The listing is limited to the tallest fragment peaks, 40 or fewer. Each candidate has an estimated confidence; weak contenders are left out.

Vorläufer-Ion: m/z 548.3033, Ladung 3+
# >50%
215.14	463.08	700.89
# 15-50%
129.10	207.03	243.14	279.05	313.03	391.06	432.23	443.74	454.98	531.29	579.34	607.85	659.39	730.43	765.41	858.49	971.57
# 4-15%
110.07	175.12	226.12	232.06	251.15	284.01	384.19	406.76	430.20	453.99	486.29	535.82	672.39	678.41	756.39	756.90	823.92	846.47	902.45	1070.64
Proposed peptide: IEGEGSVLQAKLKAQ(deam)A 90%
Modified residues: deamidation on Q15
Molecular formula: C71H123N19O25
Monoisotopic mass: 1641.8938 Da
Error: -3.5 ppm
Cleavages seen: 10 of 15
Order not fixed by the main ion series: K11-A16
Peaks accounted for: 215.14 a2+; 243.14 b2+; 486.29 y9++; 535.82 y10++; 579.34 y11++; 607.85 y12++; 659.39 y6+; 672.39 y13++; 700.89 y14++; 730.43 y7+; 756.39 y15-H2O++; 756.90 y15-NH3++; 765.41 y15++; 858.49 y8+; 971.57 y9+; 1070.64 y10+

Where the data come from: In terms of species, the sample is from Homo sapiens. Ion dissociation was performed by HCD.